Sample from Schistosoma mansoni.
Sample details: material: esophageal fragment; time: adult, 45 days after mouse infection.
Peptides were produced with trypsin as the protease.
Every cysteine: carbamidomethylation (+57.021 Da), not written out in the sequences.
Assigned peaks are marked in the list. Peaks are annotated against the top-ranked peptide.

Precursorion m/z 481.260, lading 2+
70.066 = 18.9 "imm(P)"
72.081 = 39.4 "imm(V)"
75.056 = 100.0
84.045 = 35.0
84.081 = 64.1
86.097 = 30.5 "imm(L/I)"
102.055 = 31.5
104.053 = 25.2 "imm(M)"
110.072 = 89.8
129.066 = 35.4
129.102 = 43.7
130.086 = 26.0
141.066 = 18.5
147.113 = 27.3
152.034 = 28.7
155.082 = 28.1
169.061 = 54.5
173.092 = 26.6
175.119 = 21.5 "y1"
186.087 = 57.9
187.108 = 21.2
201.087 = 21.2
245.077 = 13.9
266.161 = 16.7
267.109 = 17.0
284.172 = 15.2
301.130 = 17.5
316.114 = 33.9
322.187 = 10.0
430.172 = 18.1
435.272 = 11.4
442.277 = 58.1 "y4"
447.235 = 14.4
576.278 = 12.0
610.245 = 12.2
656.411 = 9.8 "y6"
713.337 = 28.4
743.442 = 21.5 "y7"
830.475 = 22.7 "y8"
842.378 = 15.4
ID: MSSTIPVAR - 99%
Modifications: none
Monoisotopic mass: 960.5063 Da
Explained intensity: 21%
Backbone bonds with an ion: 5 of 8
Neutral mass: 960.505 Da